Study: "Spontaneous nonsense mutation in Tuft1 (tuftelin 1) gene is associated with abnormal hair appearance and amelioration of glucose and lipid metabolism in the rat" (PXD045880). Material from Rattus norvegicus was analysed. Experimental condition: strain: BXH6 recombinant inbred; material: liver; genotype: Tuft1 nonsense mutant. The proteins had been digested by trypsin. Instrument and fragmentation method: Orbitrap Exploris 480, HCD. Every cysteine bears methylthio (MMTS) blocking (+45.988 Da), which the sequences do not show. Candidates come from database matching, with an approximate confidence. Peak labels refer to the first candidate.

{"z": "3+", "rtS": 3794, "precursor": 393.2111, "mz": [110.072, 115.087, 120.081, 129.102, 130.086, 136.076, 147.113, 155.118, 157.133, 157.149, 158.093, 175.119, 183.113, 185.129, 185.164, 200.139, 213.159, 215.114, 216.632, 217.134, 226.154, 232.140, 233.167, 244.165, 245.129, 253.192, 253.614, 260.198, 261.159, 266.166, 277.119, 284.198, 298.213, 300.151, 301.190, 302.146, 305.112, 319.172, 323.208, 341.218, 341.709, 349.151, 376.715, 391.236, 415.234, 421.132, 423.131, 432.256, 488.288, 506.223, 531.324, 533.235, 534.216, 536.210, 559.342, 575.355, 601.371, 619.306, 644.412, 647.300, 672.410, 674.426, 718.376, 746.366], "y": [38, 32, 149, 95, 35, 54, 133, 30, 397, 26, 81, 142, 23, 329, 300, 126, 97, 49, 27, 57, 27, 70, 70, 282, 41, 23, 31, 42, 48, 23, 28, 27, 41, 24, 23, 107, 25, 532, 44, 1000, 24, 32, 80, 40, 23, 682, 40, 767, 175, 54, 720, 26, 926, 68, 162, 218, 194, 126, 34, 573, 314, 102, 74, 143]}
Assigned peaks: [(158.093, "y1-NH3"), (175.119, "y1"), (185.164, "int(IV-CO)"), (213.159, "int(IV)"), (215.114, "y2-NH3"), (216.632, "y4++"), (232.140, "y2"), (266.166, "y5++"), (302.146, "y3-NH3"), (319.172, "y3"), (415.234, "y4-NH3"), (421.132, "b3"), (432.256, "y4"), (506.223, "a4"), (531.324, "y5"), (534.216, "b4"), (619.306, "a5"), (644.412, "y6"), (647.300, "b5"), (718.376, "a6"), (746.366, "b6")]
Proposed peptides:
- RCDIIVISGR [99%]
Elemental formula: C48H88N16O14S2 | Theoretical neutral mass: 1176.6107 Da | Matched intensity: 54% | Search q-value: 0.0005 | From protein: Vigilin (Hdlbp, Q9Z1A6) | Organism: Rattus norvegicus | Observed mass: 1176.611 Da | Order not fixed by the main ion series: R1-D3